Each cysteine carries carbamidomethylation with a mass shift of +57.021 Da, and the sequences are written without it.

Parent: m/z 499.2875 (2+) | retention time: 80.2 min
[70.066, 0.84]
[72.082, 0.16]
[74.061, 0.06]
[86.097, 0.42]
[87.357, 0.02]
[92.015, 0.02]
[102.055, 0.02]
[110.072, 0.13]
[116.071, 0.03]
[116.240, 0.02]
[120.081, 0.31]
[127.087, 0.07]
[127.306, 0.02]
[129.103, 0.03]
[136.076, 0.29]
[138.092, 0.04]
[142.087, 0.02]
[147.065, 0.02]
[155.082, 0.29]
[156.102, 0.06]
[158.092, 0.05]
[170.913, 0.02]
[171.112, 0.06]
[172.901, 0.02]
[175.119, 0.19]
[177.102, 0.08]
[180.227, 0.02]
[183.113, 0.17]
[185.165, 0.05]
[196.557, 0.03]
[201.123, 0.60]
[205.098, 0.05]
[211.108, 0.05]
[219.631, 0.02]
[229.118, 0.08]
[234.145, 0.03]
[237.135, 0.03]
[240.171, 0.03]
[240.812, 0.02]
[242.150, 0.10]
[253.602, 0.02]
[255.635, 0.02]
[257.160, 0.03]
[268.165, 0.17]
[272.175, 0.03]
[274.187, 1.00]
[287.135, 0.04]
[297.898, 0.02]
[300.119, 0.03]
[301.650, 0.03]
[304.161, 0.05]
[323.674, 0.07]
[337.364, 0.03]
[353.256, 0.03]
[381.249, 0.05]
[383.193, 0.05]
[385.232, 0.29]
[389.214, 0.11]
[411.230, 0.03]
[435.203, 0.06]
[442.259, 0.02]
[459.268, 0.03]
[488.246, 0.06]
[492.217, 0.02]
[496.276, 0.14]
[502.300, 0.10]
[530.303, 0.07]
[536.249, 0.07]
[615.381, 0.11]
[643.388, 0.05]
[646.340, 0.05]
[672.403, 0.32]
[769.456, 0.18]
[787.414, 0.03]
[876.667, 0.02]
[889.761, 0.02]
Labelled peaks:
175.119	y1
274.187	y2
389.214	y3
502.300	y4
615.381	y5
672.403	y6
769.456	y7
385.232	y7++
229.118	b2
383.193	b4
496.276	b5
158.092	y1-NH3
257.160	y2-NH3
211.108	b2-H2O
102.055	a1
201.123	a2
127.087	PG-CO internal
155.082	PG internal
171.112	GL internal
268.165	PGL internal
381.249	PGLL internal
70.066	imm(P)
72.082	imm(V)
86.097	imm(L/I)
Suggested sequence: EVPGLLDVR
ID confidence: 0.99
Modifications: none
Calculated monoisotopic mass: 996.5604 Da
Mass error: +0.1 ppm
Explained intensity: 67%
Protein: Neutral cholesterol ester hydrolase 1 (nceh1a, A0A671WPV2)
Residues: 322-330
Observed mass: 996.560 Da
Stretches of unproven order: E1-V2

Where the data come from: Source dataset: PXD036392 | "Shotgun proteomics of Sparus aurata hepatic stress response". The analysed material came from Sparus aurata. The sample: material: liver; trial: overcrowding; time: 54 days. The protein sample was treated with trypsin for digestion. The experiment used Q Exactive as its mass spectrometer.